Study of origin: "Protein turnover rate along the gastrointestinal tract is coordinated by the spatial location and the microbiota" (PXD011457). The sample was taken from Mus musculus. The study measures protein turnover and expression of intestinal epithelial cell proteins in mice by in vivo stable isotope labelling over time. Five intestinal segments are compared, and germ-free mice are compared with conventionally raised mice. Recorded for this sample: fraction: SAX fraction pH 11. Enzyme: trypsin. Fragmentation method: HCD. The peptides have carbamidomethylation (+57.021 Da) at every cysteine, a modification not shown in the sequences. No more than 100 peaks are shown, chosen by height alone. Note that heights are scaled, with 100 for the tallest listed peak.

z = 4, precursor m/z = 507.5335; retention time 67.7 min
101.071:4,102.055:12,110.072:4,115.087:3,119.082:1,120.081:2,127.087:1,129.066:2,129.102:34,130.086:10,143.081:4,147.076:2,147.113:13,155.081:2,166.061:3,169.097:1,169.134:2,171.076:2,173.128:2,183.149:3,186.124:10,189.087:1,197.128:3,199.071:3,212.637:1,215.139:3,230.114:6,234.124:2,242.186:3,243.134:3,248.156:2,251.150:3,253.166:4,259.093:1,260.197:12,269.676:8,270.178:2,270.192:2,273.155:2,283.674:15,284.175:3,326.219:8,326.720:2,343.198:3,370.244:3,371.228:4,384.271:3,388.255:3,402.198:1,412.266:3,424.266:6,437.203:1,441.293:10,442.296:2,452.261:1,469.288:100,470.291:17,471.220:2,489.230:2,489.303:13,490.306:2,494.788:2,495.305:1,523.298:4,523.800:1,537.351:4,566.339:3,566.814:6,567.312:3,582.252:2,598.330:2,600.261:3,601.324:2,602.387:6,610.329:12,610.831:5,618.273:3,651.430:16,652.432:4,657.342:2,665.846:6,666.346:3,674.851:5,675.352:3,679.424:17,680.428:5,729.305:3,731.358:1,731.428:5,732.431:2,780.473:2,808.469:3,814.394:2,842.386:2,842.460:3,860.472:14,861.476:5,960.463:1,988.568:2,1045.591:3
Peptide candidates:
* LRAAGPLESSGKEEITQLK (prob. 0.99)
PTMs: none; Formula: C87H151N25O30; Explained intensity: 84%; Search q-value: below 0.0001; Organism: Mus musculus
Fragment annotation:
mz,ion
101.071,Q immonium
102.055,E immonium
115.087,internal AA-CO
127.087,b2-NH3++
129.066,internal AG
129.102,y1-H2O
130.086,y1-NH3
143.081,internal AA
147.113,y1
155.081,internal GP
186.124,internal GK
197.128,internal IT-H2O
215.139,internal IT
230.114,internal TQ
242.186,y2-H2O
243.134,internal LE
253.166,b2-NH3
259.093,internal EE
260.197,y2
270.192,b2
273.155,internal SGK
283.674,b6++
284.175,b6++ M+1
343.198,internal ITQ
370.244,y3-H2O
371.228,y3-NH3
384.271,a4
388.255,y3
402.198,internal SGKE
412.266,b4
441.293,a5
442.296,a5 M+1
452.261,b5-NH3
469.288,b5
470.291,b5 M+1
489.303,y4
490.306,y4 M+1
494.788,y8++
523.298,y9++
523.800,y9++ M+1
566.339,b6
566.814,y10++
567.312,y10++ M+1
601.324,y11-H2O++
602.387,y5
610.329,y11++
610.831,y11++ M+1
651.430,a7
652.432,a7 M+1
665.846,y12-H2O++
666.346,y12-H2O++ M+1
674.851,y12++
675.352,y12++ M+1
679.424,b7
680.428,b7 M+1
731.428,y6
732.431,y6 M+1
780.473,a8
808.469,b8
842.460,y7-H2O
860.472,y7
861.476,y7 M+1
988.568,y8
1045.591,y9